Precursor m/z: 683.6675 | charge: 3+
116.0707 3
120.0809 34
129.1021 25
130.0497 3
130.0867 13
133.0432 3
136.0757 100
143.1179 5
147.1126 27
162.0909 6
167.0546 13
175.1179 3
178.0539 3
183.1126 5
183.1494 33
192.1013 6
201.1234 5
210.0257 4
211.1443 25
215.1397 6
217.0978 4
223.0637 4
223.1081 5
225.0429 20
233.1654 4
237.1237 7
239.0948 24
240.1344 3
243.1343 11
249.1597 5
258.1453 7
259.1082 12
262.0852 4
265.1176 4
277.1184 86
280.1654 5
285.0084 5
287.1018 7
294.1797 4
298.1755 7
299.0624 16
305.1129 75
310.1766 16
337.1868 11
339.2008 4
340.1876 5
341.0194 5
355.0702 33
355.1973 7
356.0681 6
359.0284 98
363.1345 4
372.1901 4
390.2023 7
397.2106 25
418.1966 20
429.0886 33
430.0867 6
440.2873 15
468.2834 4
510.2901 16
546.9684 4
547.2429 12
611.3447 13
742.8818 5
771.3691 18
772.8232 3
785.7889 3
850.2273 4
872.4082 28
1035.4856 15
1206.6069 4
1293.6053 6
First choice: [Acetyl]-DFLEPLSGLYTC[Carbamidomethyl]TLSYK
Reliability: confident, 99%
Alternatives: none in contention
Modifications: acetylation on the N-terminus and carbamidomethylation on C12
Chemical formula: C94H141N19O30S
Calculated monoisotopic mass: 2047.9812 Da
Precursor error: -0.3 ppm
Intensity explained: 64%
Cleavages seen: 11 of 16
From protein: Zona pellucida-binding protein 2 (ZPBP2, Q6X784)
Order not fixed by the main ion series: D1-F2, P5-L9
Matched peaks: imm(F) 120.08 | y1-H2O+ 129.10 | a1+ 130.05 | y1-NH3+ 130.09 | imm(C(cam)) 133.04 | imm(Y) 136.08 | y1+ 147.11 | LS-H2O internal 183.11 | PL-CO internal 183.15 | LS internal 201.12 | PL internal 211.14 | TL internal 215.14 | YT-CO internal 237.12 | LSG-H2O internal 240.13 | LE internal 243.13 | LSG internal 258.15 | TC[Carbamidomethyl] internal 262.09 | YT internal 265.12 | a2+ 277.12 | PLS-H2O internal 280.17 | b2-H2O+ 287.10 | PLS internal 298.18 | b2+ 305.11 | y2+ 310.18 | LEP internal 340.19 | PLSG internal 355.20 | TC[Carbamidomethyl]T internal 363.13 | a3+ 390.20 | y3+ 397.21 | b3+ 418.20 | PLSGL internal 468.28 | y4+ 510.29 | b4+ 547.24 | y5+ 611.34 | y13-H2O++ 742.88 | y6+ 771.37 | y7+ 872.41 | y8+ 1035.49

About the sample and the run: The biological material was derived from Homo sapiens. The sample: material: ejaculated spermatozoa. For digestion, trypsin was used. Peptides were fragmented with HCD.